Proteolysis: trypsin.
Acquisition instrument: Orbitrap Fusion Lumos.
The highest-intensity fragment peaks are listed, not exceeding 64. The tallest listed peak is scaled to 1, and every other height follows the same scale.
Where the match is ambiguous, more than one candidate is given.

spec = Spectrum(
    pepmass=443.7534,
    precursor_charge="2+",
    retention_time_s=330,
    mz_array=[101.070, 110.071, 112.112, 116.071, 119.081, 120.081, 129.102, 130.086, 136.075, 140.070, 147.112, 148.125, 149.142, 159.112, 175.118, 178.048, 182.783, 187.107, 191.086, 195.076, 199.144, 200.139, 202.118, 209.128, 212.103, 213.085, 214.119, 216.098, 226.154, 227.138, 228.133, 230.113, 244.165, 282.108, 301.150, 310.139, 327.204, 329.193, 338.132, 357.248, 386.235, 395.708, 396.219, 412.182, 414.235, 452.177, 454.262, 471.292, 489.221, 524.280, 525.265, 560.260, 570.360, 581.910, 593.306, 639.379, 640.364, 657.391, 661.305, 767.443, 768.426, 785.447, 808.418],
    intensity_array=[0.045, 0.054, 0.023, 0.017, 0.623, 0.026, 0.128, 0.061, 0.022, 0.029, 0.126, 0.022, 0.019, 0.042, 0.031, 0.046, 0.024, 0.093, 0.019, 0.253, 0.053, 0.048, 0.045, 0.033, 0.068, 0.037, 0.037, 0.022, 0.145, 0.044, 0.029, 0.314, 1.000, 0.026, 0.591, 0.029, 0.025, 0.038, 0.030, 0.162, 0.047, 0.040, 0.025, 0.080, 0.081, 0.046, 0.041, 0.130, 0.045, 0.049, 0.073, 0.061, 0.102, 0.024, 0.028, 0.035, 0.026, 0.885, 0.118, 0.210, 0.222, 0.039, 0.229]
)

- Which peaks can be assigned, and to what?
  - 147.11: y1 +K
- 244.17: y2 +P
- 357.25: y3 +L
- 471.29: y4 +N
- 570.36: y5 +V
- 657.39: y6 +S
- 785.45: y7 +Q
- 230.11: b2 +TQ
- 129.10: y1-18
- 130.09: y1-17
- 226.15: y2-18
- 227.14: y2-17
- 454.26: y4-17
- 639.38: y6-18
- 640.36: y6-17
- 767.44: y7-18
- 768.43: y7-17
- 212.10: b2-18
- 213.09: b2-17
- 202.12: a2
- 159.11: int SV-28
- 187.11: int SV
- 200.14: int NL-28
- 214.12: int VN
- 216.10: int QS
- 228.13: int NL
- 301.15: int SVN
- 327.20: int VNL
- 414.24: int SVNL
- 101.07: imm. Q

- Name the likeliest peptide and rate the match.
  - TQSVNLPK | 99%